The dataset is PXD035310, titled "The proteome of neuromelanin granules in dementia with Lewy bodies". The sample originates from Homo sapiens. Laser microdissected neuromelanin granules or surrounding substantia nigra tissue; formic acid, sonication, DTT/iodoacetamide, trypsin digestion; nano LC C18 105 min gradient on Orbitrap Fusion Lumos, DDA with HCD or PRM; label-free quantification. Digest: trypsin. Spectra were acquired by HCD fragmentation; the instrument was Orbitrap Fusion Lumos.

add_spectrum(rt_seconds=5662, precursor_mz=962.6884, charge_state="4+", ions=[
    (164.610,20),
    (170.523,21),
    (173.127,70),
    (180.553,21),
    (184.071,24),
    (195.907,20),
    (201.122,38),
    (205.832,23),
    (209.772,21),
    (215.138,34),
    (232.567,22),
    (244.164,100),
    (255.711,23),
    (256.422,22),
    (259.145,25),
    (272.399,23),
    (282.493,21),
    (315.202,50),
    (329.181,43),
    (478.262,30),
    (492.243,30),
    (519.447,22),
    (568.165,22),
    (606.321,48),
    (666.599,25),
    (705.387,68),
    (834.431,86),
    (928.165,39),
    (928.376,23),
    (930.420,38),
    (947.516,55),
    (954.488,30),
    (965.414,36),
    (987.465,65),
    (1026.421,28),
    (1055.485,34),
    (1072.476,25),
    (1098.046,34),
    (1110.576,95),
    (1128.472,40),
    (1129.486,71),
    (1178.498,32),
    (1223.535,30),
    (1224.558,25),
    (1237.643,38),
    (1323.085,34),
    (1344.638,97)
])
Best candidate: SIQYTDAGEYIC[+57.0215]TASNTIGQDSQSM[+15.9949]YLEVQYAPK
Estimated probability: 90%
Formula: C165H251N41O61S2; Theoretical neutral mass: 3846.7241 Da; Explained intensity: 53%; Backbone bonds with an ion: 15 of 33; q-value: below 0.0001; Observed mass: 3846.724 Da; Residues the ladder does not order: S1-I2, T5-E9, I11-I18, G19-Q23, S24-M25, P33-K34
Peak identities: y2+ +PK at 244.164 | y3+ +A at 315.202 | y4+ +Y at 478.262 | y5+ +Q at 606.321 | y6+ +V at 705.387 | y7+ +E at 834.431 | y8+ +L at 947.516 | y9+ +Y at 1110.576 | y11+ +SM[+15.9949] at 1344.638 | y16++ at 930.420 | b2+ +SI at 201.122 | b3+ +Q at 329.181 | b4+ +Y at 492.243 | b9+ at 965.414 | b10+ +Y at 1128.472 | a2+ at 173.127 | TI internal at 215.138